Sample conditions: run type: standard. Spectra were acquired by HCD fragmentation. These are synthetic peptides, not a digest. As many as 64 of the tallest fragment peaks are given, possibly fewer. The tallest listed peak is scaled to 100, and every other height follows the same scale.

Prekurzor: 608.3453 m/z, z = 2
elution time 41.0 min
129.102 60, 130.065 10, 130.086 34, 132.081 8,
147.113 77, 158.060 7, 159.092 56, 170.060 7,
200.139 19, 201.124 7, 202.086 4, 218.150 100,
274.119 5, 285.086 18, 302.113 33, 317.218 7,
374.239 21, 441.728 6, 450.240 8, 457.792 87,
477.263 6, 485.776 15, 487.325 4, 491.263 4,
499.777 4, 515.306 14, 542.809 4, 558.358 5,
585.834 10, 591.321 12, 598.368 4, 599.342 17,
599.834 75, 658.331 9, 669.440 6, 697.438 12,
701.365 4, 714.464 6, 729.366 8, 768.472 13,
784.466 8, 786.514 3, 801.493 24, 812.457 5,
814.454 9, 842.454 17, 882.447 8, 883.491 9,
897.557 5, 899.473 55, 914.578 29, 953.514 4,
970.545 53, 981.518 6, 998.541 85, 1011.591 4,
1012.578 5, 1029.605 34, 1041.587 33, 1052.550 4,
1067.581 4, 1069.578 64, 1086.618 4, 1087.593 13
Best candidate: WDISRALGVAK
Probability correct: 99%
Modifications: none
Mass error: -0.9 ppm
Order not shown by the fragments: none
Identified fragments: 129.10 = y1-H2O, 130.09 = y1-NH3, 147.11 = y1, 159.09 = Imm-W, 200.14 = y2-H2O, 201.12 = y2-NH3, 218.15 = y2, 274.12 = a2, 302.11 = b2, 317.22 = y3, 374.24 = y4, 441.73 = b8-NH3^2, 450.24 = b8^2, 457.79 = y9^2, 487.33 = y5, 491.26 = b9-NH3^2, 499.78 = b9^2, 515.31 = y10^2, 558.36 = y6, 599.34 = prec-H2O^2, 599.83 = prec-NH3^2, 658.33 = b5, 697.44 = y7-NH3, 714.46 = y7, 729.37 = b6, 784.47 = y8-NH3, 801.49 = y8, 814.45 = a7, 842.45 = b7, 882.45 = b8-NH3, 897.56 = y9-NH3, 899.47 = b8, 914.58 = y9, 970.55 = a9, 981.52 = b9-NH3, 998.54 = b9, 1011.59 = y10-H2O, 1012.58 = y10-NH3, 1029.61 = y10, 1041.59 = a10, 1052.55 = b10-NH3, 1069.58 = b10